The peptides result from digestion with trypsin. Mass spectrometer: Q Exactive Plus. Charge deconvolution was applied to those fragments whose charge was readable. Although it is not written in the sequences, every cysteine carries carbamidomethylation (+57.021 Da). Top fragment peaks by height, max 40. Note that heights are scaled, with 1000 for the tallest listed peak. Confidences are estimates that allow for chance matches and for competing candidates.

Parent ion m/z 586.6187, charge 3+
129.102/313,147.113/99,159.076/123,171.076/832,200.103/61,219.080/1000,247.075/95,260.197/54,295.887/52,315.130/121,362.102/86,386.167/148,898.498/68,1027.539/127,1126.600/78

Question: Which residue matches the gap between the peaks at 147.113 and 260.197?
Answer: It works out to 113.084, which fits leucine or isoleucine (L/I) (residue mass 113.084).

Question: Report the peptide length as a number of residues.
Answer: A total of 15 residues.

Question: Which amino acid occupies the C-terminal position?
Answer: Lysine, symbol K.

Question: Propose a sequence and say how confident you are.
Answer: DMDAQAVEYAKEFLK, 0.99

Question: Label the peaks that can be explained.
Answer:
ion	m/z
a2	219.080
y1-H2O	129.102
int DAQA	386.167
y8	1027.539
int DAQ	315.130
y1	147.113
b2	247.075
b3	362.102
y7	898.498
int AQ	200.103
y2	260.197

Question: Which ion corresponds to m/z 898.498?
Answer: The signal at m/z 898.498 is annotated y7: the last 7 residues (YAKEFLK), charge 1+.

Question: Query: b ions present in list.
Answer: b2 and b3.